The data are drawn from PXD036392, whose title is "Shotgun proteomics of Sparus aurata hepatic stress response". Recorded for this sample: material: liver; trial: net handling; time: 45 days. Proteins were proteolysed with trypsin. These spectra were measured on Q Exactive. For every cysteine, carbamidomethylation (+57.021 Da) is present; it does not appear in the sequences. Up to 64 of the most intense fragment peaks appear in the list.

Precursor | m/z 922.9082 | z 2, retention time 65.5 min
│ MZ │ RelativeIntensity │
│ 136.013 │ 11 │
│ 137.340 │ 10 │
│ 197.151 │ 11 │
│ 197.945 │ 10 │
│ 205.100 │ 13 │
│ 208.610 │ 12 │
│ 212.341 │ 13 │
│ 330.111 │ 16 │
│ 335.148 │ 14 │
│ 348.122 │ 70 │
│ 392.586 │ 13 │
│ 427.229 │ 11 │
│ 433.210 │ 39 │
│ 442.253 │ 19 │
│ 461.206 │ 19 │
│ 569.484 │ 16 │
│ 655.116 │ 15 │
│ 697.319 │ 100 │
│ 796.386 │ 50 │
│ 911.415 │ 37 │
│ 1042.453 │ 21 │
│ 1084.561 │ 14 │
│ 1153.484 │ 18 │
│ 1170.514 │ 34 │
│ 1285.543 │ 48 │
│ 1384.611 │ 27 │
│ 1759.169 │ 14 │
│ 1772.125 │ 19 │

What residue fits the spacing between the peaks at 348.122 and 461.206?
Observed 113.084, residue mass 113.084, matched to leucine or isoleucine (L/I).

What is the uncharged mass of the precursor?
The neutral mass is 1843.802 Da, from (m/z − 1.00728) × 2.

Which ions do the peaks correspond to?
335.15 is y(2), 697.32 is y(5), 796.39 is y(6), 911.42 is y(7), 1042.45 is y(8), 1170.51 is y(9), 1285.54 is y(10), 1384.61 is y(11), 348.12 is b(3), 461.21 is b(4), 1153.48 is y(9)-NH3, 330.11 is b(3)-H2O, 205.10 is a(2), 433.21 is a(4)

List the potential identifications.
MTDIVDQMDVPQHCR
Estimated confidence: very high, 99%

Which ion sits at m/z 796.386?
The ion y(6) gives the peak at m/z 796.386; it corresponds to the last 6 residues (VPQHCR), charge 1+.